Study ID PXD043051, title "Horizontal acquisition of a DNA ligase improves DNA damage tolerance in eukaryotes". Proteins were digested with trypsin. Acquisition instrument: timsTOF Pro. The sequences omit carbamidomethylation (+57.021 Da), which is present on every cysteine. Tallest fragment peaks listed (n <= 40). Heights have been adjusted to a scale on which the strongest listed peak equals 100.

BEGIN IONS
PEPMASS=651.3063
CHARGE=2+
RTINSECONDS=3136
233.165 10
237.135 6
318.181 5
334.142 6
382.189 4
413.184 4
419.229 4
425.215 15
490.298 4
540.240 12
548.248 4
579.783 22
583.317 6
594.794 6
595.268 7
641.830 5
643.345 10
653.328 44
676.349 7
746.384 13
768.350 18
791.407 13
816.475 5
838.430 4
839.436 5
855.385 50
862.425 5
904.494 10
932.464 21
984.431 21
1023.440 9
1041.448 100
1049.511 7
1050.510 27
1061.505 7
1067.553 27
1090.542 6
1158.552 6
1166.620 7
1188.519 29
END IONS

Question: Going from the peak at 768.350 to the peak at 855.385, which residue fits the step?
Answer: Peak-to-peak difference 87.035; matches serine (S), residue mass 87.032.

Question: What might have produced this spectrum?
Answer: {"LFGESDIDSYR": 0.99}

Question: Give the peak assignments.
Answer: 425.215 y3+ +SYR | 540.240 y4+ +D | 653.328 y5+ +I | 768.350 y6+ +D | 855.385 y7+ +S | 984.431 y8+ +E | 1041.448 y9+ +G | 1188.519 y10+ +F | 318.181 b3+ +LFG | 1023.440 y9-H2O+ | 233.165 a2+ | 334.142 int FGE

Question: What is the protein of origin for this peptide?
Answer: Pre-mRNA-splicing factor 18 (EDS130_LOCUS2740, A0A815GKL7, Adineta ricciae), residues 99 to 109; number of other genes with the same peptide: 1.

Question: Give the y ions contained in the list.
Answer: y3, y4, y5, y6, y7, y8, y9 and y10.

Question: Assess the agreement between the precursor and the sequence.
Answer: Expected m/z 651.3040; deviation +3.5 ppm.